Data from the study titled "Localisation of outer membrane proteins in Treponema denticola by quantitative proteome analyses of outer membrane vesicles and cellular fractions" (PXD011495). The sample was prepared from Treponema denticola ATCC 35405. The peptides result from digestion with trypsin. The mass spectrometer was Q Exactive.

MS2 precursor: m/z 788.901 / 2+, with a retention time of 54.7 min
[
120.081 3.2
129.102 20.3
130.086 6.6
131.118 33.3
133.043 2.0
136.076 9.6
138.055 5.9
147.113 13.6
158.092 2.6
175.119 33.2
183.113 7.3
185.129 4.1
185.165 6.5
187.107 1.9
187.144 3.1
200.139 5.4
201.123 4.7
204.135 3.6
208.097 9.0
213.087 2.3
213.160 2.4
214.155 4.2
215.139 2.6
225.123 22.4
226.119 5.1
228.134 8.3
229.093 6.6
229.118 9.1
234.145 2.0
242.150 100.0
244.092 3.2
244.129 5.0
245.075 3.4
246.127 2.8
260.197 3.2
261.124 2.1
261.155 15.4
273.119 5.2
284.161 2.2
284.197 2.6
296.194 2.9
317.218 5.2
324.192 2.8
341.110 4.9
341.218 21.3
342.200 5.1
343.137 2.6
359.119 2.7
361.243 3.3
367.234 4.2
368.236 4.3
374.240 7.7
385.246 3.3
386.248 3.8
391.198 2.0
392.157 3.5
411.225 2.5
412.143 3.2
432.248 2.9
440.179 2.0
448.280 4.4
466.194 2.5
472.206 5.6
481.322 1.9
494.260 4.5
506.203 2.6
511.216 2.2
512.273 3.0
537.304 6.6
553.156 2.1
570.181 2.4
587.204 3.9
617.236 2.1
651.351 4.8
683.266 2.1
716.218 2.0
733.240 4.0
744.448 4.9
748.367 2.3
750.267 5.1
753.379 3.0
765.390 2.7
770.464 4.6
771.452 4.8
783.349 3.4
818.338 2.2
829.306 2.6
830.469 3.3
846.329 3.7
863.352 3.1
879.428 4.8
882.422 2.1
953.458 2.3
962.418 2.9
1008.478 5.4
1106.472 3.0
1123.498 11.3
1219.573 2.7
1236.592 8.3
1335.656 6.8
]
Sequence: LQVIDENNNYLNK, 0.99
Mods: none
Chemical formula: C68H109N19O24
Share of listed intensity explained: 57%
Cleavages seen: 11 of 12
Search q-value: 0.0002
From protein: Glycosyl transferase, group 2 family protein (TDE_1422, Q73MT5)
Location: 119-131
Species: Treponema denticola
Neutral mass: 1575.787 Da
Fragment ions: 129.102 = y1-H2O; 130.086 = y1-NH3; 136.076 = Y immonium; 147.113 = y1; 185.165 = internal VI-CO; 200.139 = internal QV-CO; 201.123 = internal ID-CO; 213.160 = internal VI; 214.155 = a2; 225.123 = b2-NH3; 228.134 = internal QV; 229.093 = internal NN; 229.118 = internal ID; 242.150 = b2; 244.092 = internal EN; 244.129 = y2-NH3; 245.075 = internal DE; 261.155 = y2; 324.192 = b3-NH3; 341.110 = internal DEN-H2O; 341.218 = b3; 343.137 = internal NNN; 359.119 = internal DEN; 374.240 = y3; 391.198 = internal NYL; 392.157 = internal NNY; 472.206 = internal IDEN; 506.203 = internal NNNY; 537.304 = y4; 651.351 = y5; 748.367 = y6-NH3; 765.390 = y6; 879.428 = y7; 1008.478 = y8; 1106.472 = y9-NH3; 1123.498 = y9; 1236.592 = y10; 1335.656 = y11